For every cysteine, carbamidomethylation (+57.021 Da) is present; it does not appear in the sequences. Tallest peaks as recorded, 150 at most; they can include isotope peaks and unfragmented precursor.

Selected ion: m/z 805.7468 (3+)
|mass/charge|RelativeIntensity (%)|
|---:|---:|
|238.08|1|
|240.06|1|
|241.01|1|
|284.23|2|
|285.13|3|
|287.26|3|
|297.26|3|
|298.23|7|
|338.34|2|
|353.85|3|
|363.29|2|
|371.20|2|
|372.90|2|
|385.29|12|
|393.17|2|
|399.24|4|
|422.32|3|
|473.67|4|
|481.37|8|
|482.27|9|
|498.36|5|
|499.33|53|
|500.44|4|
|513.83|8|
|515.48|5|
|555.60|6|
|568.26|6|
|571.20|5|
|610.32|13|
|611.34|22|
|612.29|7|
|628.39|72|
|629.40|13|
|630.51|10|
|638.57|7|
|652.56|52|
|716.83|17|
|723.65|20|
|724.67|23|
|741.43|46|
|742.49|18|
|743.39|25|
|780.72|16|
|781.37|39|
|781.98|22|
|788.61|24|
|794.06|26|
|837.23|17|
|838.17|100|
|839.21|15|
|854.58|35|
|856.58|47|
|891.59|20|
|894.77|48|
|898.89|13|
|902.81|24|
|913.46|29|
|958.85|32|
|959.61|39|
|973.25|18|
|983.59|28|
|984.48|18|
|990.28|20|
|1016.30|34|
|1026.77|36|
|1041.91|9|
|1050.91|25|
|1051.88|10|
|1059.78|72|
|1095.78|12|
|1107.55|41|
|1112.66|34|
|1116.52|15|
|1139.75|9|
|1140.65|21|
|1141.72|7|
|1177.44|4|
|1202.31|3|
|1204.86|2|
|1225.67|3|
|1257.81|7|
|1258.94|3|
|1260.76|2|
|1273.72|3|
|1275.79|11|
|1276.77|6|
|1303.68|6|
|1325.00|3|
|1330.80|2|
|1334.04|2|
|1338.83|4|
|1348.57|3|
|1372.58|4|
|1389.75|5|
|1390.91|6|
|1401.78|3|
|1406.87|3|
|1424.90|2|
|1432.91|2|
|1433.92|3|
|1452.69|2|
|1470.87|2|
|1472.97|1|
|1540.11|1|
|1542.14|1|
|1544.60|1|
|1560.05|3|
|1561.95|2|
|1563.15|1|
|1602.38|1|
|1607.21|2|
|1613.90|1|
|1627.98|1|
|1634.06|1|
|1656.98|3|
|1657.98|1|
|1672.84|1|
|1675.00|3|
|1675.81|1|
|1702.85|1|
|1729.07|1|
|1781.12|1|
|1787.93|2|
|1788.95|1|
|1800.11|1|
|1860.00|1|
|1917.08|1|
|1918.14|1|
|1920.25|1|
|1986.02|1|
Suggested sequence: HFMVDILGLNYEELLENSIR(+10)
Certainty: 99%
PTMs: a heavy SILAC label on R20 | Backbone bonds with an ion: 16 of 19 | Protein: Uncharacterized protein (NWMN_1324, A0A0H3KGE4) | Location: 19-38 | Organism: Staphylococcus aureus
Annotation: b2+ at 285.13 | y2+ at 298.23 | y6++ at 371.20 | y3+ at 385.29 | y4-H2O+ at 481.37 | y4-NH3+ at 482.27 | y4+ at 499.33 | y4+ iso1 at 500.44 | b9++ at 513.83 | y5-H2O+ at 610.32 | y5-NH3+ at 611.34 | y5+ at 628.39 | y5+ iso1 at 629.40 | y10++ at 638.57 | b11++ at 652.56 | b12++ at 716.83 | y6+ at 741.43 | y6+ iso1 at 742.49 | b6+ at 743.39 | y13++ at 780.72 | b13++ at 781.37 | y14++ at 837.23 | b14++ at 838.17 | y7+ at 854.58 | b7+ at 856.58 | b15++ at 894.77 | b8+ at 913.46 | b16++ at 958.85 | y8+ at 983.59 | y8+ iso1 at 984.48 | b17++ at 1016.30 | b9+ at 1026.77 | b18++ at 1059.78 | y9+ at 1112.66 | b19++ at 1116.52 | y19++ at 1139.75 | b10+ at 1140.65 | b10+ iso1 at 1141.72 | y10+ at 1275.79 | y10+ iso1 at 1276.77 | b11+ at 1303.68 | y11+ at 1389.75 | b14+ at 1675.00 | b14+ iso1 at 1675.81 | b15+ at 1787.93 | b15+ iso1 at 1788.95 | b16+ at 1917.08 | b16+ iso1 at 1918.14

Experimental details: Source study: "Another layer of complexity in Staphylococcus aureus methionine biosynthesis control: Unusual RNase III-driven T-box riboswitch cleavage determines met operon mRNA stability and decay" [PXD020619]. Sample: Staphylococcus aureus subsp. aureus str. Newman. The sample: strain: Newman; material: cells; medium: chemically defined medium without methionine; treatment: methionine addition after methionine deprivation; dose: 10 mM methionine. Protein cleavage by trypsin. Low-resolution MS/MS; allow 0.5 m/z on fragment masses.